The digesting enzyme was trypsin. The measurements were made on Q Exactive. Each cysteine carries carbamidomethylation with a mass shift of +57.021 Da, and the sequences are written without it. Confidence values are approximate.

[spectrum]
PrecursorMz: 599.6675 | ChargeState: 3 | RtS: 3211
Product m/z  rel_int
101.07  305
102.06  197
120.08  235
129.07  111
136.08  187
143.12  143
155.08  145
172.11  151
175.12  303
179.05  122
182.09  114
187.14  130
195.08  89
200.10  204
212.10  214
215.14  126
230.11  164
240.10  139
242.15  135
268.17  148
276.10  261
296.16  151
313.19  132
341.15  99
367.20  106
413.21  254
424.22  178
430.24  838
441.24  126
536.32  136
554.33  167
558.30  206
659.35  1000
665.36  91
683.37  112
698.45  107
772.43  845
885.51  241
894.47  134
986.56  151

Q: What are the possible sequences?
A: QAIAGLEQTLITQPASR
Estimated probability: 99%

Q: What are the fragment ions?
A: a1 = 101.07 | imm E = 102.06 | AG internal = 129.07 | a2 = 172.11 | y1 = 175.12 | b2-H2O = 182.09 | TL-CO internal = 187.14 | b2 = 200.10 | QT-H2O internal = 212.10 | TL internal = 215.14 | QT internal = 230.11 | IAG internal = 242.15 | b3-NH3 = 296.16 | b3 = 313.19 | b4-NH3 = 367.20 | y4-NH3 = 413.21 | b5-NH3 = 424.22 | y4 = 430.24 | b5 = 441.24 | b6-H2O = 536.32 | b6 = 554.33 | y5 = 558.30 | y6 = 659.35 | b7-H2O = 665.36 | b7 = 683.37 | y7 = 772.43 | y8 = 885.51 | b9-H2O = 894.47 | y9 = 986.56

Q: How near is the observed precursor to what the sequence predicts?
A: Since the calculated m/z is 599.6670, the error works out to +0.8 ppm.

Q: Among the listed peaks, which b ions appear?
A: b2, b3, b5, b6 and b7.